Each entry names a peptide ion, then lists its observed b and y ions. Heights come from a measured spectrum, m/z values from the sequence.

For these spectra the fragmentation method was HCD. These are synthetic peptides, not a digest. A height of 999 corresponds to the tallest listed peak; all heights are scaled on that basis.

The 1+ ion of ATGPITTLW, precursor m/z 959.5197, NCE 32
173.092; 156 <b2>
205.097; 445 <y1>
230.114; 120 <b3>
318.181; 915 <y2>
327.166; 530 <b4>
440.250; 999 <b5>
520.277; 169 <y4>
541.298; 541 <b6>
642.346; 409 <b7>
730.413; 156 <y6>
755.430; 180 <b8>
787.435; 60 <y7>

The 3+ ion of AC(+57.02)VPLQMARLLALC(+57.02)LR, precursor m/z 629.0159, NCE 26
232.075; 200 <b2>
331.143; 70 <b3>
608.854; 10 <y10²⁺>
632.355; 20 <y5>
672.884; 30 <y11²⁺>
729.426; 20 <y12²⁺>
777.952; 999 <y13²⁺>
827.486; 260 <y14²⁺>

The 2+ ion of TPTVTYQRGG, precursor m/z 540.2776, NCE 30
133.061; 30 <y2>
199.108; 360 <b2>
289.162; 30 <y3>
300.155; 100 <b3>
341.169; 30 <y6²⁺>
399.224; 100 <b4>
417.220; 90 <y4>
441.227; 40 <y8²⁺>
489.754; 569 <y9²⁺>
580.284; 270 <y5>
681.331; 999 <y6>
780.400; 390 <y7>
881.448; 589 <y8>
978.500; 40 <y9>

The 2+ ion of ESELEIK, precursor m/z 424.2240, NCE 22
147.113; 480 <y1>
217.082; 70 <b2>
260.197; 869 <y2>
316.187; 50 <y5²⁺>
359.703; 100 <y6²⁺>
389.239; 999 <y3>
459.209; 10 <b4>
502.324; 639 <y4>
588.251; 10 <b5>
631.366; 360 <y5>
718.398; 110 <y6>

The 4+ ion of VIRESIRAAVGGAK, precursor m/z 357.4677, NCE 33
138.089; 40 <y3²⁺>
147.113; 819 <y1>
166.600; 30 <y4²⁺>
213.160; 30 <b2>
218.150; 270 <y2>
275.171; 200 <y3>
285.512; 20 <b7³⁺>
309.191; 20 <b8³⁺>
332.193; 639 <y4>
365.222; 20 <y8²⁺>
369.261; 20 <b3>
405.570; 250 <y12³⁺>
421.764; 40 <y9²⁺>
427.764; 579 <b7²⁺>
431.261; 100 <y5>
443.265; 999 <y13³⁺>
463.283; 400 <b8²⁺>
465.280; 40 <y10²⁺>
498.303; 30 <b4>
498.801; 749 <b9²⁺>
502.298; 50 <y6>
529.801; 90 <y11²⁺>
548.335; 40 <b10²⁺>
573.336; 60 <y7>
576.846; 50 <b11²⁺>
585.336; 40 <b5>
605.357; 60 <b12²⁺>
698.420; 20 <b6>
925.558; 20 <b8>

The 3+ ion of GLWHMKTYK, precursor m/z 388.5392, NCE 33
147.113; 999 <y1>
171.113; 250 <b2>
310.176; 450 <y2>
404.213; 969 <y6²⁺>
411.224; 480 <y3>
497.252; 360 <y7²⁺>
539.319; 380 <y4>
670.359; 799 <y5>
807.418; 480 <y6>

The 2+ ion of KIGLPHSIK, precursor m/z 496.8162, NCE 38
147.113; 372 <y1>
242.186; 78 <b2>
260.197; 98 <y2>
323.705; 98 <b6²⁺>
347.229; 372 <y3>
367.221; 78 <b7²⁺>
412.292; 59 <b4>
484.288; 157 <y4>
509.345; 39 <b5>
581.341; 999 <y5>
646.404; 39 <b6>
694.425; 39 <y6>
733.436; 78 <b7>
751.446; 529 <y7>
846.520; 59 <b8>
864.530; 294 <y8>

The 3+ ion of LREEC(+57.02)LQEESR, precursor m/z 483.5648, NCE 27
175.119; 50 <y1>
262.151; 270 <y2>
264.642; 20 <b4²⁺>
270.192; 40 <b2>
324.651; 40 <y5²⁺>
344.658; 300 <b5²⁺>
381.193; 20 <y6²⁺>
391.194; 310 <y3>
399.235; 30 <b3>
401.200; 100 <b6²⁺>
465.229; 30 <b7²⁺>
520.236; 999 <y4>
528.278; 270 <b4>
529.750; 20 <b8²⁺>
648.295; 689 <y5>
668.302; 20 <y10²⁺>
688.308; 919 <b5>
761.379; 80 <y6>
801.392; 310 <b6>
929.451; 70 <b7>

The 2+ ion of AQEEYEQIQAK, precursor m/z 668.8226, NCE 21
147.113; 90 <y1>
200.103; 989 <b2>
218.150; 210 <y2>
329.146; 300 <b3>
346.208; 260 <y3>
440.232; 10 <y7²⁺>
458.188; 210 <b4>
459.293; 170 <y4>
569.275; 90 <y9²⁺>
587.351; 200 <y5>
621.251; 130 <b5>
633.304; 120 <y10²⁺>
716.394; 300 <y6>
750.294; 80 <b6>
878.353; 80 <b7>
879.457; 420 <y7>
991.437; 130 <b8>
1008.500; 370 <y8>
1119.495; 130 <b9>
1137.542; 999 <y9>
1190.532; 50 <b10>

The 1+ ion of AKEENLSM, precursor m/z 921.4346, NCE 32
200.139; 719 <b2>
237.090; 350 <y2>
329.182; 559 <b3>
458.225; 999 <b4>
572.267; 509 <b5>
685.352; 989 <b6>
722.303; 90 <y6>
772.384; 500 <b7>
850.398; 160 <y7>

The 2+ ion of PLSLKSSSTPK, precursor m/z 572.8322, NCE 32
147.113; 230 <y1>
211.144; 410 <b2>
244.166; 779 <y2>
298.176; 280 <b3>
345.213; 60 <y3>
367.706; 30 <y7²⁺>
411.260; 100 <b4>
432.245; 50 <y4>
467.764; 380 <y9²⁺>
519.277; 80 <y5>
524.306; 320 <y10²⁺>
539.355; 70 <b5>
606.309; 380 <y6>
626.387; 20 <b6>
713.419; 30 <b7>
734.404; 370 <y7>
800.451; 30 <b8>
847.488; 170 <y8>
901.499; 250 <b9>
934.520; 999 <y9>
1047.604; 220 <y10>

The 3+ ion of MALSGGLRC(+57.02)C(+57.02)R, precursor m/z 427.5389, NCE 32
175.119; 100 <y1>
203.085; 140 <b2>
316.169; 10 <b3>
335.150; 20 <y2>
411.197; 10 <y6²⁺>
439.708; 100 <y7²⁺>
483.224; 490 <y8²⁺>
495.180; 50 <y3>
539.766; 859 <y9²⁺>
575.284; 999 <y10²⁺>

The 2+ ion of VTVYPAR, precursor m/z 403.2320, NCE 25
175.119; 50 <y1>
201.123; 380 <b2>
253.640; 30 <y4²⁺>
300.192; 20 <b3>
303.174; 20 <y5²⁺>
343.209; 390 <y3>
353.698; 30 <y6²⁺>
506.272; 679 <y4>
605.341; 999 <y5>
706.388; 370 <y6>

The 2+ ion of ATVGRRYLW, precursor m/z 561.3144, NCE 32
173.092; 450 <b2>
205.097; 999 <y1>
318.181; 387 <y2>
321.196; 425 <b6²⁺>
397.227; 37 <y5²⁺>
402.727; 312 <b7²⁺>
425.738; 62 <y6²⁺>
459.269; 874 <b8²⁺>
475.272; 225 <y7²⁺>
485.283; 75 <b5>
525.796; 100 <y8²⁺>
637.346; 150 <y4>
641.384; 62 <b6>
850.468; 62 <y6>